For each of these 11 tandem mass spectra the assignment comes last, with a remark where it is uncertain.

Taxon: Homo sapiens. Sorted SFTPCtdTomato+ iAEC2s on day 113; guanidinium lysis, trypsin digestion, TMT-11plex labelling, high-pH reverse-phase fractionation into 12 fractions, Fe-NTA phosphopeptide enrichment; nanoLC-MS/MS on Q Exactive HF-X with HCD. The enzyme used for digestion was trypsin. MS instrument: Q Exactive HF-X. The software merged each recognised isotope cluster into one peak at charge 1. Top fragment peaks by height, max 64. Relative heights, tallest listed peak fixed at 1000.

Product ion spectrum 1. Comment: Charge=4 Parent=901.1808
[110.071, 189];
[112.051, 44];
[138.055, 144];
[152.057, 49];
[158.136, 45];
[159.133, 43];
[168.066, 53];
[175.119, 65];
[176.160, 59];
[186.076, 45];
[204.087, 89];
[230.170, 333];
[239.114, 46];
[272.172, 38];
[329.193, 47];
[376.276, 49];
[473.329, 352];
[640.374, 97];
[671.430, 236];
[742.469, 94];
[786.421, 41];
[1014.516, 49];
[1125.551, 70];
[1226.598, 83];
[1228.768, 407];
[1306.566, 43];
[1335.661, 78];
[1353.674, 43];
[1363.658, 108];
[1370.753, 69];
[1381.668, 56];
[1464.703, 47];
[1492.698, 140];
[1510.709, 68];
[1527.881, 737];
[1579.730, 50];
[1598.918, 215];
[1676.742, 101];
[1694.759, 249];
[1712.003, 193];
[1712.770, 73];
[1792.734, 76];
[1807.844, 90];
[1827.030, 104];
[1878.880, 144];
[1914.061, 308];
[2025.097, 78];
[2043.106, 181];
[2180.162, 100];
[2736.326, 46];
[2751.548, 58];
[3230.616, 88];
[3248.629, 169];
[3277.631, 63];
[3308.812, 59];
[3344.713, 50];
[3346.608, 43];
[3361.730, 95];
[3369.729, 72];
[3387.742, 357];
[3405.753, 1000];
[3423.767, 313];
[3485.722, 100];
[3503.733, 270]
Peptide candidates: {"[+229.1629]-QRGS[+79.9663]ETGSETHES[+79.9663]DLAPSDK[+229.1629]EAPTPK[+229.1629]": 0.40, "[+229.1629]-QRGSETGS[+79.9663]ETHES[+79.9663]DLAPSDK[+229.1629]EAPTPK[+229.1629]": 0.25, "[+229.1629]-QRGSETGSET[+79.9663]HES[+79.9663]DLAPSDK[+229.1629]EAPTPK[+229.1629]": 0.15, "[+229.1629]-QRGSET[+79.9663]GSETHES[+79.9663]DLAPSDK[+229.1629]EAPTPK[+229.1629]": 0.15}
The doubt is over which residue is modified.
Fragment assignments, taking the likeliest candidate: 110.07 Imm-H, 230.17 cleaved tag, 376.28 y1, 473.33 y2, 640.37 b4-H3PO4, 671.43 y4, 742.47 y5, 786.42 internal-PSDK[+229.1629]E, 1014.52 b8-H3PO4, 1228.77 y7, 1381.67 b11-H3PO4, 1510.71 b12-H3PO4, 1527.88 y10, 1598.92 y11, 1712.00 y12, 1792.73 b14-H3PO4, 1827.03 y13, 2025.10 y15-H3PO4

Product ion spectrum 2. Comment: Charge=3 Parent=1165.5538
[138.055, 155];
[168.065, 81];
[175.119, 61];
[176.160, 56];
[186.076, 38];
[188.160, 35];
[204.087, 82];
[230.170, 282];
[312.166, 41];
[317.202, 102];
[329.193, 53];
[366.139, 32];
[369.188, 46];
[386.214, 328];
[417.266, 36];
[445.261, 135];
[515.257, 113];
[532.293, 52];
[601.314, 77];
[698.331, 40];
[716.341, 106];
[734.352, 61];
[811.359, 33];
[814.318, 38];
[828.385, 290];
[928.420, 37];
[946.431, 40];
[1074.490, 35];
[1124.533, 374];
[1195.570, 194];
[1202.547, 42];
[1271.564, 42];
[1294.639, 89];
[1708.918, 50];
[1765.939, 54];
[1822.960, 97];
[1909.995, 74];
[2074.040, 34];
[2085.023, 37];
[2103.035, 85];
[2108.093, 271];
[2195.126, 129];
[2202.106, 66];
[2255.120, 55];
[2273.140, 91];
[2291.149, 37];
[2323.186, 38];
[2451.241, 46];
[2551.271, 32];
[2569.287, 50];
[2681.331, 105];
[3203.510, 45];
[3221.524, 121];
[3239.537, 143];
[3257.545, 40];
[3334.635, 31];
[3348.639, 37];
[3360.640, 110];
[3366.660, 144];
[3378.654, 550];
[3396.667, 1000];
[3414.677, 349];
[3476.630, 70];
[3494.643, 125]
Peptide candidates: {"[+229.1629]-SQSS[+79.9663]DTEQQSPTSGGGK[+229.1629]VAPAQPSEEGPGR": 0.70, "[+229.1629]-SQSSDT[+79.9663]EQQSPTSGGGK[+229.1629]VAPAQPSEEGPGR": 0.25}
The doubt is over which residue is modified.
Fragment assignments, taking the likeliest candidate: 175.12 y1, 230.17 cleaved tag, 312.17 y3-NH3, 317.20 b1, 329.19 y3, 369.19 y4-NH3, 386.21 y4, 417.27 a2, 445.26 b2, 515.26 y5, 532.29 b3, 601.31 b4-H3PO4, 716.34 b5-H3PO4, 811.36 y8-NH3, 814.32 b5, 828.39 y8, 946.43 b7-H3PO4, 1074.49 b8-H3PO4, 1124.53 y11, 1195.57 y12, 1202.55 b9-H3PO4, 1294.64 y13, 1708.92 y15, 1765.94 y16, 1822.96 y17, 1910.00 y18, 2103.04 b17-H3PO4, 2108.09 y20, 2195.13 y21, 2202.11 b18-H3PO4, 2273.14 b19-H3PO4, 2323.19 y22, 2451.24 y23, 2569.29 b22-H3PO4, 2681.33 y25, 3494.64 precursor

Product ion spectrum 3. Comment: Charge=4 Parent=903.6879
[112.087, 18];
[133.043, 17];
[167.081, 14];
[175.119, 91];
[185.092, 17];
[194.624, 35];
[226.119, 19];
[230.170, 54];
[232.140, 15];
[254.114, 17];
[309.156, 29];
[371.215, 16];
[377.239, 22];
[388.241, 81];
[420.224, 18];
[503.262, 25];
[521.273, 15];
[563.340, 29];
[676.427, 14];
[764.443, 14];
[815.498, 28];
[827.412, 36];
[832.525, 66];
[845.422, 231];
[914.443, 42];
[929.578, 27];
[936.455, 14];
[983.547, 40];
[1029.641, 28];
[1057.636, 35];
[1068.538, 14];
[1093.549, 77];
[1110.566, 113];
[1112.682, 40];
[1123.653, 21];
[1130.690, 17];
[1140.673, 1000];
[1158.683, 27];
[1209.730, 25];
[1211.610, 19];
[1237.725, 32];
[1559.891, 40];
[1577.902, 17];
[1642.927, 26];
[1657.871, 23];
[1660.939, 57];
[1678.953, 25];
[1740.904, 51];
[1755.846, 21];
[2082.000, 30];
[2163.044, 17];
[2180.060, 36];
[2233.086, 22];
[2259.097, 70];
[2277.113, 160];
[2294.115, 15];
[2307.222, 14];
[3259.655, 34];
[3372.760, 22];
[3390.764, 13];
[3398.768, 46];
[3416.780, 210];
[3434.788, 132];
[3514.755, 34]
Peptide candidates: {"[+229.1629]-FSVIRPQT[+79.9663]PPPQTPSSC[+57.0215]LTPVS[+79.9663]PGTSDGRR": 0.40, "[+229.1629]-FSVIRPQTPPPQT[+79.9663]PSSC[+57.0215]LTPVS[+79.9663]PGTSDGRR": 0.40, "[+229.1629]-FSVIRPQTPPPQTPS[+79.9663]SC[+57.0215]LTPVS[+79.9663]PGTSDGRR": 0.05, "[+229.1629]-FSVIRPQTPPPQTPSS[+79.9663]C[+57.0215]LTPVS[+79.9663]PGTSDGRR": 0.05}
The doubt is over which residue is modified.
Fragment assignments, taking the likeliest candidate: 112.09 Imm-R-NH3, 133.04 Imm-C(cam), 167.08 internal-PS-H2O, 175.12 y1, 185.09 internal-PS, 194.62 y3(2+), 226.12 internal-PQ, 230.17 cleaved tag, 371.22 y3-NH3, 377.24 b1, 388.24 y3, 420.22 internal-PPPQ, 521.27 internal-PPPQT, 563.34 b3, 676.43 b4, 815.50 b5-NH3, 827.41 y8-H2O, 832.53 b5, 845.42 y8, 914.44 y9-H3PO4, 929.58 b6, 1029.64 a7, 1057.64 b7, 1110.57 y11-H3PO4, 1140.67 b8-H3PO4, 1211.61 y12-H3PO4, 1237.73 b9-H3PO4, 1559.89 b12-H3PO4, 1657.87 b12, 1660.94 b13-H3PO4, 1740.90 b13-H2O, 1755.85 y17-H3PO4, 2082.00 y20-H3PO4

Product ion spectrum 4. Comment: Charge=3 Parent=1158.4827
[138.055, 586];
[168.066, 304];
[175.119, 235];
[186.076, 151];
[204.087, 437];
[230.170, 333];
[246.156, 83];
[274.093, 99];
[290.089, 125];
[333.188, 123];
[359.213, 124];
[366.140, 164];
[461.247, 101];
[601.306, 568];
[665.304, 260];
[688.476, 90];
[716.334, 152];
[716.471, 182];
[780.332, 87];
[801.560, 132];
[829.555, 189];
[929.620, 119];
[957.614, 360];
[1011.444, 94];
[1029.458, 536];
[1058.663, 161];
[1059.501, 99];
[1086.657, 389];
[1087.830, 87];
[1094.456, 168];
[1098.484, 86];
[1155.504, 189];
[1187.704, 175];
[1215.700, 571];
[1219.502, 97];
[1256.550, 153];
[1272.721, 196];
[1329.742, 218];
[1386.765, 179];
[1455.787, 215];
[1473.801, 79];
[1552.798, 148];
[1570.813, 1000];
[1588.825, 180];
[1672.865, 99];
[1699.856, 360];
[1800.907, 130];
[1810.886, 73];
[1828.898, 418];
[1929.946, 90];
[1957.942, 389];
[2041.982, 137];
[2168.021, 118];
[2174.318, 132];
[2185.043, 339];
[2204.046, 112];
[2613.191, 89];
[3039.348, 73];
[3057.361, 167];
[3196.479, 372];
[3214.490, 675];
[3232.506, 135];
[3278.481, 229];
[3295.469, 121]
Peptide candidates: {"[+229.1629]-EK[+229.1629]LQEEGGGSDEEET[+79.9663]GS[+79.9663]PSEDGM[+15.9949]QSAR": 0.55, "[+229.1629]-EK[+229.1629]LQEEGGGSDEEET[+79.9663]GSPS[+79.9663]EDGM[+15.9949]QSAR": 0.30, "[+229.1629]-EK[+229.1629]LQEEGGGSDEEETGS[+79.9663]PS[+79.9663]EDGM[+15.9949]QSAR": 0.10}
The doubt is over which residue is modified.
Fragment assignments, taking the likeliest candidate: 175.12 y1, 230.17 cleaved tag, 246.16 y2, 333.19 y3, 359.21 b1, 461.25 y4, 601.31 y6-CH4SO, 665.30 y6, 688.48 a2, 716.33 y7-CH4SO, 716.47 b2, 780.33 y7, 801.56 a3, 829.56 b3, 929.62 a4, 957.61 b4, 1029.46 y10-CH4SO, 1058.66 a5, 1086.66 b5, 1098.48 b16-H2O(2+), 1187.70 a6, 1215.70 b6, 1219.50 y12-H3PO4, 1272.72 b7, 1329.74 b8, 1386.77 b9, 1455.79 b10-H2O, 1473.80 b10, 1570.81 b11-H2O, 1588.83 b11, 1699.86 b12-H2O, 1828.90 b13-H2O, 1957.94 b14-H2O

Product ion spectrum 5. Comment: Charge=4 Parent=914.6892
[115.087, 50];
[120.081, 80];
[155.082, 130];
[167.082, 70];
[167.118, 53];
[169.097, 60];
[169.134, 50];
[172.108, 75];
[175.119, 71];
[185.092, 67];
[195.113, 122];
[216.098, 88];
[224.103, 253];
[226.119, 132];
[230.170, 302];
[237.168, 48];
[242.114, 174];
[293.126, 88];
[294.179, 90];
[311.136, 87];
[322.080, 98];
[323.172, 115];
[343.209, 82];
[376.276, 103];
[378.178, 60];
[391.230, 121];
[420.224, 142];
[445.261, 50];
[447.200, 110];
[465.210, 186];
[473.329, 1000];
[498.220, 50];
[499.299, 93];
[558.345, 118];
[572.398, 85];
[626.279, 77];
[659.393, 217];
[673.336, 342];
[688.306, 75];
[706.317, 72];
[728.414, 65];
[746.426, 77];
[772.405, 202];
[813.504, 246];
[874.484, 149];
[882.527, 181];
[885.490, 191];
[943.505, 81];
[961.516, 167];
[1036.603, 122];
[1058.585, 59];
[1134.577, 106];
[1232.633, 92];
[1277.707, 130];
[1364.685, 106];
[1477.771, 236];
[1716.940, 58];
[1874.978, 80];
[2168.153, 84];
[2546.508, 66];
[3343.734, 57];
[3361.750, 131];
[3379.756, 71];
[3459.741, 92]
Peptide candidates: {"[+229.1629]-TNLTSQSSTTNLPGSPGS[+79.9663]PGSPGSPGS[+79.9663]PGSVPK[+229.1629]": 0.30, "[+229.1629]-TNLTSQSSTTNLPGS[+79.9663]PGSPGSPGSPGS[+79.9663]PGSVPK[+229.1629]": 0.30, "[+229.1629]-TNLTSQSSTTNLPGSPGSPGS[+79.9663]PGSPGS[+79.9663]PGSVPK[+229.1629]": 0.25}
The doubt is over which residue is modified.
Fragment assignments, taking the likeliest candidate: 155.08 internal-PG, 167.08 internal-SP-H2O, 185.09 internal-SP, 216.10 internal-SQ, 224.10 internal-PGS-H2O, 230.17 cleaved tag, 237.17 y2(2+), 242.11 internal-PGS, 322.08 internal-PGS[+79.9663], 376.28 y1, 445.26 b2, 473.33 y2, 558.35 b3, 572.40 y3, 659.39 b4, 728.41 b5-H2O, 746.43 b5, 813.50 y6, 874.48 b6, 882.53 y7-H3PO4, 943.51 b7-H2O, 961.52 b7, 1036.60 y9-H3PO4, 1134.58 y9, 1232.63 b10-H2O, 1277.71 y12-H3PO4, 1364.69 b11, 1477.77 b12

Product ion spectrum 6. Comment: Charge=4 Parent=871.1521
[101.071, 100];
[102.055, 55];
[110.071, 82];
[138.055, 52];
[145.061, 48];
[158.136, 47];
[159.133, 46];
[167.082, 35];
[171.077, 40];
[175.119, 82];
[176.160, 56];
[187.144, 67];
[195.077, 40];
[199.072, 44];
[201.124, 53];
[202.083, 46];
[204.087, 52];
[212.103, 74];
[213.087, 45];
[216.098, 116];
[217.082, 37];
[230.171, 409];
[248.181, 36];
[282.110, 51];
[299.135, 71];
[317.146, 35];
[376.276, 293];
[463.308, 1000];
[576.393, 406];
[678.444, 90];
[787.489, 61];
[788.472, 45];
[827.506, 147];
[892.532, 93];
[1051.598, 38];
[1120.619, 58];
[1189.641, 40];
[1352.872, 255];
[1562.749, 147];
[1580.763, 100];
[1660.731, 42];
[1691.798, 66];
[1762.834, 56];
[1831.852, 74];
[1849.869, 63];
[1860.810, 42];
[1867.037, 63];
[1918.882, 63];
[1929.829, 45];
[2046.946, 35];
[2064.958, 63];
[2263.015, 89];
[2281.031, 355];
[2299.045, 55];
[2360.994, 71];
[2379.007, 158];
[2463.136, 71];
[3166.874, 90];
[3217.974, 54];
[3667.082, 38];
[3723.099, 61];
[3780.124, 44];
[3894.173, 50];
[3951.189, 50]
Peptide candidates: {"[+229.1629]-RGLRDSHS[+79.9663]S[+79.9663]EEDEASSQTDLSQTISK[+229.1629]": 0.45, "[+229.1629]-RGLRDSHS[+79.9663]SEEDEAS[+79.9663]SQTDLSQTISK[+229.1629]": 0.10, "[+229.1629]-RGLRDSHS[+79.9663]SEEDEASS[+79.9663]QTDLSQTISK[+229.1629]": 0.10, "[+229.1629]-RGLRDSHS[+79.9663]SEEDEASSQT[+79.9663]DLSQTISK[+229.1629]": 0.05}
The doubt is over which residue is modified.
Fragment assignments, taking the likeliest candidate: 101.07 Imm-Q, 102.06 Imm-E, 110.07 Imm-H, 230.17 cleaved tag, 299.14 internal-SQT-H2O, 317.15 internal-SQT, 376.28 y1, 463.31 y2, 576.39 y3, 787.49 y5-H2O, 788.47 y5-NH3, 827.51 b5, 892.53 y6, 1051.60 b7, 1660.73 b12-H3PO4, 1860.81 b14-H3PO4, 2379.01 b19-H3PO4

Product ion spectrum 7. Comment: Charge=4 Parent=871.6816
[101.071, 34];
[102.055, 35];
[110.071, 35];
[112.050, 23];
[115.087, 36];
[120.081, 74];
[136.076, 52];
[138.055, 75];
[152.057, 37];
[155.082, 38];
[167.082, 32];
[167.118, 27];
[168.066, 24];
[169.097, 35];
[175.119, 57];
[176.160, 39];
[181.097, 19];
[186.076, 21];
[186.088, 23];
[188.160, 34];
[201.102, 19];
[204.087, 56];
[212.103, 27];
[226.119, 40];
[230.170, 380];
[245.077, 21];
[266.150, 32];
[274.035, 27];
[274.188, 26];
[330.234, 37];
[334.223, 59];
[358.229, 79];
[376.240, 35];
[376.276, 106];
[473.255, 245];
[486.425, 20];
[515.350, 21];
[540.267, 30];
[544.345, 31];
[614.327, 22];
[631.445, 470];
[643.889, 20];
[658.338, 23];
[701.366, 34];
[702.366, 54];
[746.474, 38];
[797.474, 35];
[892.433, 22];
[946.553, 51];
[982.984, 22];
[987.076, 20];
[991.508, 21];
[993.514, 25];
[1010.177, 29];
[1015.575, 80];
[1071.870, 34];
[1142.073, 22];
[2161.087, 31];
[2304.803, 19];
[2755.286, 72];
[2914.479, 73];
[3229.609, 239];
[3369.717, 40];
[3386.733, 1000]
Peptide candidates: {"[+229.1629]-QDGQFSVLFTK[+229.1629]C[+57.0215]DSSPDS[+79.9663]AEDVRK[+229.1629]": 0.95}
Mass error: -0.7 ppm
Fragment assignments: 101.07 Imm-Q, 102.06 Imm-E, 120.08 Imm-F, 230.17 cleaved tag, 330.23 a1, 358.23 b1, 376.28 y1, 473.26 b2, 515.35 y2-NH3, 614.33 y9-H3PO4(2+), 631.45 y3, 658.34 b4, 701.37 y11-H3PO4(2+), 746.47 y4, 892.43 b6, 946.55 y6, 991.51 b7, 1015.58 y7-H3PO4, 2755.29 b21-H3PO4

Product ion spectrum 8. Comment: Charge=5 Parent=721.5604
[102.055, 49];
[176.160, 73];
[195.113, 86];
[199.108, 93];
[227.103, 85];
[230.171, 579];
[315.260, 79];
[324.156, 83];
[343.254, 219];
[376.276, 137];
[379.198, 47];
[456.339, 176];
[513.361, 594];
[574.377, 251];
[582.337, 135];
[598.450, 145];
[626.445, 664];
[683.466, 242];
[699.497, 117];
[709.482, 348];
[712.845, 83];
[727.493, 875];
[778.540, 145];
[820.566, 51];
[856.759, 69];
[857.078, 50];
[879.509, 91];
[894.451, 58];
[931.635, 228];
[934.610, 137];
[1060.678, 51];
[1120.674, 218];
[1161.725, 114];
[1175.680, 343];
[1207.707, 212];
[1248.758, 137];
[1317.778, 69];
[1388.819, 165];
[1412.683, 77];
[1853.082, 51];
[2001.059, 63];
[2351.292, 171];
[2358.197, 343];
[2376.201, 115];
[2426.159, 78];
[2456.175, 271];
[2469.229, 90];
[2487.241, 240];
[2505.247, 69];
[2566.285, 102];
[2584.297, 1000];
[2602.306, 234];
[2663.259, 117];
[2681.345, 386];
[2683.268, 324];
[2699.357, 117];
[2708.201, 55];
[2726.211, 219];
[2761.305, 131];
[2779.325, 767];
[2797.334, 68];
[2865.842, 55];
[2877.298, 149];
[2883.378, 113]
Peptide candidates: {"[+229.1629]-LLGLTPPEGGAGDRS[+79.9663]EEEAS[+79.9663]STEK[+229.1629]PTK[+229.1629]": 0.70, "[+229.1629]-LLGLT[+79.9663]PPEGGAGDRSEEEAS[+79.9663]STEK[+229.1629]PTK[+229.1629]": 0.25}
The doubt is over which residue is modified.
Fragment assignments, taking the likeliest candidate: 102.06 Imm-E, 195.11 internal-PP, 199.11 internal-TP, 227.10 internal-PE, 230.17 cleaved tag, 315.26 a1, 324.16 internal-PPE, 343.25 b1, 376.28 y1, 456.34 b2, 513.36 b3, 574.38 y3, 598.45 a4, 626.45 b4, 699.50 a5, 709.48 b5-H2O, 727.49 b5, 931.64 y4, 1060.68 y5, 1161.73 y6, 1248.76 y7, 1317.78 y8-H3PO4, 1388.82 y9-H3PO4, 2456.18 y19-H3PO4, 2779.33 y22-H3PO4, 2877.30 y22

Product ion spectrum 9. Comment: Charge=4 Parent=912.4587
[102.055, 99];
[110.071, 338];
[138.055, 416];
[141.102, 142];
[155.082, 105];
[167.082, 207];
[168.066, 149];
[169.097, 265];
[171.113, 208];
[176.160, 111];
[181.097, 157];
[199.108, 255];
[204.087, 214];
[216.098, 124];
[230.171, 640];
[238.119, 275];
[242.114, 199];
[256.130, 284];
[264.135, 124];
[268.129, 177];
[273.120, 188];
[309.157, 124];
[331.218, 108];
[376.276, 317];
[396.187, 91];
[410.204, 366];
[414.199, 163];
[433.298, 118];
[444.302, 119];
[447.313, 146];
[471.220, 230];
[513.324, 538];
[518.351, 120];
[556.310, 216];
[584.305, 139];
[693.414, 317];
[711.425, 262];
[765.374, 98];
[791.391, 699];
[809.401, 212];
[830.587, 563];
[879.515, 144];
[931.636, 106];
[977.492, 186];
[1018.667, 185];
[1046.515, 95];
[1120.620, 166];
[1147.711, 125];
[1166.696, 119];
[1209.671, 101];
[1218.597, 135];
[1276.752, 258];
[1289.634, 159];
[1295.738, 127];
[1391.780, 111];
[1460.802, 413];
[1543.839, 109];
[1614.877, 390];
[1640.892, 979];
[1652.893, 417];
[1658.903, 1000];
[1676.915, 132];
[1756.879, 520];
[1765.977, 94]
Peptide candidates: {"[+229.1629]-TLS[+79.9663]PTPASATAPTSQGIPTS[+79.9663]DEESTPK[+229.1629]K[+229.1629]": 0.60, "[+229.1629]-TLS[+79.9663]PTPASATAPTS[+79.9663]QGIPTSDEESTPK[+229.1629]K[+229.1629]": 0.10, "[+229.1629]-TLS[+79.9663]PTPAS[+79.9663]ATAPTSQGIPTSDEESTPK[+229.1629]K[+229.1629]": 0.05, "[+229.1629]-TLS[+79.9663]PTPASATAPT[+79.9663]SQGIPTSDEESTPK[+229.1629]K[+229.1629]": 0.05}
The doubt is over which residue is modified.
Fragment assignments, taking the likeliest candidate: 102.06 Imm-E, 141.10 internal-PA-CO, 169.10 internal-PA, 171.11 internal-GI, 181.10 internal-PT-H2O, 199.11 internal-PT, 216.10 internal-SQ, 230.17 cleaved tag, 238.12 internal-PAS-H2O, 256.13 internal-PAS, 273.12 internal-SQG, 331.22 b1, 376.28 y1, 414.20 internal-PTSQ, 444.30 b2, 471.22 internal-PTSQG, 513.32 b3-H3PO4, 584.31 internal-PTSQGI, 711.43 b5-H3PO4, 791.39 b5-H2O, 809.40 b5, 830.59 y3, 879.52 b7-H3PO4, 931.64 y4, 977.49 b7, 1018.67 y5, 1046.52 b8-H2O, 1147.71 y6, 1209.67 b11-H3PO4, 1218.60 b10-H2O, 1276.75 y7, 1289.63 b11-H2O, 1391.78 y8, 1460.80 y9-H3PO4, 1658.90 y11-H3PO4, 1756.88 y11

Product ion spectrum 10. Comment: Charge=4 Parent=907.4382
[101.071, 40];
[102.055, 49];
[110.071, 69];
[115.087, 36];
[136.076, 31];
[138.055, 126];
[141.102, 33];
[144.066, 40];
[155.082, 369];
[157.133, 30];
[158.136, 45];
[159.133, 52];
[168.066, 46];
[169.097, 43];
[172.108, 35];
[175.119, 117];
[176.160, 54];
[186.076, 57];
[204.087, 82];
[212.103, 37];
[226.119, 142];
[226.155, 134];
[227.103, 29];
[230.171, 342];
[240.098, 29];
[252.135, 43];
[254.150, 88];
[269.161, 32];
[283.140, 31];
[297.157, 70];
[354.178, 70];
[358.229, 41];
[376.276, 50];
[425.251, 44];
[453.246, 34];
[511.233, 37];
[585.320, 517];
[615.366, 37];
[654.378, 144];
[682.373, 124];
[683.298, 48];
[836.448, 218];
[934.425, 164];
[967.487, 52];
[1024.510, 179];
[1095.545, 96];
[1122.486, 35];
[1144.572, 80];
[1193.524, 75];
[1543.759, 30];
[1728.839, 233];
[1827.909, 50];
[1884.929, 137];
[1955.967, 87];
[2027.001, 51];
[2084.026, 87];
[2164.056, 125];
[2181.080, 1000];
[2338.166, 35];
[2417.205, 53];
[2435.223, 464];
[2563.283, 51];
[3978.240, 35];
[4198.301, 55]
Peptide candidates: {"[+229.1629]-QSGT[+79.9663]PPGMGAPGVPGAAGVGGAGGREPSTASGGGQLNR": 0.70, "[+229.1629]-QS[+79.9663]GTPPGMGAPGVPGAAGVGGAGGREPSTASGGGQLNR": 0.20}
The doubt is over which residue is modified.
Fragment assignments, taking the likeliest candidate: 101.07 Imm-Q, 102.06 Imm-E, 141.10 internal-AP-CO, 155.08 internal-PG, 169.10 internal-AP, 175.12 y1, 226.12 internal-GAP, 227.10 internal-EP, 230.17 cleaved tag, 252.14 internal-PPG, 254.15 internal-PGV, 283.14 internal-GAPG, 297.16 internal-PGAA, 354.18 internal-PGAAG, 358.23 b1, 453.25 internal-PGAAGV, 511.23 internal-PPGMGA, 585.32 b4-H3PO4, 682.37 b5-H3PO4, 683.30 b4, 836.45 b7-H3PO4, 934.43 b7, 967.49 b8-H3PO4, 1024.51 b9-H3PO4, 1095.55 b10-H3PO4, 1122.49 b9, 1144.57 y12, 1193.52 b10, 1543.76 y16, 1728.84 y19, 1827.91 y20, 1884.93 y21, 1955.97 y22, 2027.00 y23, 2084.03 y24, 2164.06 y25-NH3, 2181.08 y25, 2417.21 y28-NH3

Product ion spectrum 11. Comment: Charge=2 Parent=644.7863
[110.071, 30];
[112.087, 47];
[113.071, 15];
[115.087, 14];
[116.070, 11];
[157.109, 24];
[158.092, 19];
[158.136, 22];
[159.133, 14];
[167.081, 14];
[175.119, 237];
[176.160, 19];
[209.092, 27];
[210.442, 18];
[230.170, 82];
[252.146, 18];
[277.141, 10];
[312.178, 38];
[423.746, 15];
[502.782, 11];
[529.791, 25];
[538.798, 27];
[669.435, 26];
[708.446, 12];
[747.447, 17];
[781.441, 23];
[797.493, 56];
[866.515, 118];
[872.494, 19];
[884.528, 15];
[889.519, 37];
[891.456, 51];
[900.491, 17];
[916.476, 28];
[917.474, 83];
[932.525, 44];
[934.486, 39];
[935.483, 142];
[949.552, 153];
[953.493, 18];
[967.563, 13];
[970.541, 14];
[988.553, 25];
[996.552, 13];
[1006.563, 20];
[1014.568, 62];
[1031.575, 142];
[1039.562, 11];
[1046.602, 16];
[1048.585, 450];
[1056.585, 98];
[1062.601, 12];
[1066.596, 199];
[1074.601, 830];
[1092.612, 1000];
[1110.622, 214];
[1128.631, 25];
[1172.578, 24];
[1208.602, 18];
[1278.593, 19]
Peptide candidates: {"[+42.0106]-T[+79.9663]T[+79.9663]SQK[+229.1629]HR": 0.70, "[+42.0106]-T[+79.9663]TS[+79.9663]QK[+229.1629]HR": 0.15}
The doubt is over which residue is modified.
Fragment assignments, taking the likeliest candidate: 110.07 Imm-H, 112.09 Imm-R-NH3, 157.11 y1-H2O, 158.09 y1-NH3, 175.12 y1, 230.17 cleaved tag, 312.18 y2, 669.44 y3, 797.49 y4, 866.52 y5-H2O, 884.53 y5, 967.56 y6-H3PO4